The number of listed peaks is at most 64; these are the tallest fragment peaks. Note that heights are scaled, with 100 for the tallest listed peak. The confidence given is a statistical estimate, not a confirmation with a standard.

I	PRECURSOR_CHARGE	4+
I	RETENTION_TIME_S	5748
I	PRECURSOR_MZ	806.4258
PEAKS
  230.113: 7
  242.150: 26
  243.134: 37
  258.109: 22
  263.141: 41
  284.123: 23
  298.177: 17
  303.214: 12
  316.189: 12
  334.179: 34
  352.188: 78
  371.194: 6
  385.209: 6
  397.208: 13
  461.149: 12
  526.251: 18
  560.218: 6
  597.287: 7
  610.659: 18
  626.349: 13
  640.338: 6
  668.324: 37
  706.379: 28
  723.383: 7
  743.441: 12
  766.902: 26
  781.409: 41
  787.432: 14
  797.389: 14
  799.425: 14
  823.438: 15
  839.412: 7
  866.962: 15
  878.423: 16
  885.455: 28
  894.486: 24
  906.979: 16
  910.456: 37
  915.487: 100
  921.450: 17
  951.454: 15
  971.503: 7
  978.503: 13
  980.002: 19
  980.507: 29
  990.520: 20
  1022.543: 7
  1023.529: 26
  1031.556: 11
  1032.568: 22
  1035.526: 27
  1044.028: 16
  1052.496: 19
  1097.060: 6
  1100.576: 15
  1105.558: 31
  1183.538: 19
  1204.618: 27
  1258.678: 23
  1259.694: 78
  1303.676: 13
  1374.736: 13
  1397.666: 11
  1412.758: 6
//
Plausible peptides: {"IEPGEIEAALLQEPSISAAVVGAVGDHHEKR": 0.99}
Mods: none; Chemical formula: C140H228N40O47; Error: +1.9 ppm; Protein: Non-ribosomal peptide synthase/polyketide synthase (MXAN_4299, Q1D4E9); Species: Myxococcus xanthus
Interpreted peaks:
230.11 → SAA internal
242.15 → LQ internal
243.13 → b(2)+
258.11 → QE internal
284.12 → EPG internal
298.18 → PSI internal
303.21 → y(2)+
371.19 → LQE internal
385.21 → IEAA internal
397.21 → b(4)+
526.25 → b(5)+
597.29 → PGEIEA internal
610.66 → y(18)+++
706.38 → y(5)+
723.38 → y(14)++
766.90 → y(15)++
823.44 → y(16)++
839.41 → b(8)+
866.96 → y(17)++
878.42 → y(7)+
906.98 → y(18)-NH3++
910.46 → b(9)+
915.49 → y(18)++
971.50 → y(19)-NH3++
980.00 → y(19)++
980.51 → y(19)++ isotope
1023.53 → b(10)+
1035.53 → y(20)-NH3++
1044.03 → y(20)++
1100.58 → y(21)++
1105.56 → y(10)+
1204.62 → y(11)+
1303.68 → y(12)+
1374.74 → y(13)+

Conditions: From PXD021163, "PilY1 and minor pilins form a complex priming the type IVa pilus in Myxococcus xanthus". Source organism: Myxococcus xanthus DK 1622. Recorded for this sample: strain: DK1622 derivative. The protease used was trypsin. Which instrument? Q Exactive.